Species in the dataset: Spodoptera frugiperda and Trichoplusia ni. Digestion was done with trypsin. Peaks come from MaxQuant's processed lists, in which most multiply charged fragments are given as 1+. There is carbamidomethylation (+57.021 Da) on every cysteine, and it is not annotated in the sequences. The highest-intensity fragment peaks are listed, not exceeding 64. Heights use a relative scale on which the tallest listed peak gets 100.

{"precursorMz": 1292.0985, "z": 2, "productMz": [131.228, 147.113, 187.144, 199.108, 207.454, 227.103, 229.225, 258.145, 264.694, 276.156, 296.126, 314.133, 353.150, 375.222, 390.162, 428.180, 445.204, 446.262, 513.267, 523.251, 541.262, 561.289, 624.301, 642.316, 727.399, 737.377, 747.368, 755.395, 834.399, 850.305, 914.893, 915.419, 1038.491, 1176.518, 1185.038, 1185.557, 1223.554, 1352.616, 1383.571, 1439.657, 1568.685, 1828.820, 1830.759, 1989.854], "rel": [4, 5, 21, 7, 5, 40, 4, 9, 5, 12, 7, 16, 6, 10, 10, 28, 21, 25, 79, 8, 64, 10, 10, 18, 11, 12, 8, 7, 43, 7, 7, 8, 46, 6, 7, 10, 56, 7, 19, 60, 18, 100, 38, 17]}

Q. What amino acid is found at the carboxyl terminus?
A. K = lysine.

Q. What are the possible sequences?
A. TLPESGGLPYESEGQGFSWDAVEK
Est. probability: 99%

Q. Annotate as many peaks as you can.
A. 147.113 y1 | 276.156 y2 | 375.222 y3 | 446.262 y4 | 561.289 y5 | 747.368 y6 | 834.399 y7 | 1038.491 y9 | 1352.616 y12 | 1439.657 y13 | 1568.685 y14 | 1828.820 y16 | 1185.038 y22^2 | 642.316 b7 | 755.395 b8 | 258.145 y2-18 | 1176.518 y22-17^2 | 624.301 b7-18 | 737.377 b8-18 | 187.144 a2 | 727.399 a8 | 199.108 int. PE-28 | 227.103 int. PE | 296.126 int. PES-18 | 314.133 int. PES | 428.180 int. PESGG | 541.262 int. PESGGL

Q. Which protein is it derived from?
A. Protein misato (LOC113502532, A0A7E5WIH3, Trichoplusia ni), residues 73 to 96.

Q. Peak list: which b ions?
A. b7 and b8.

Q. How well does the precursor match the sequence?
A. The theoretical value, m/z 1292.0979, yields a relative error of +0.5 ppm.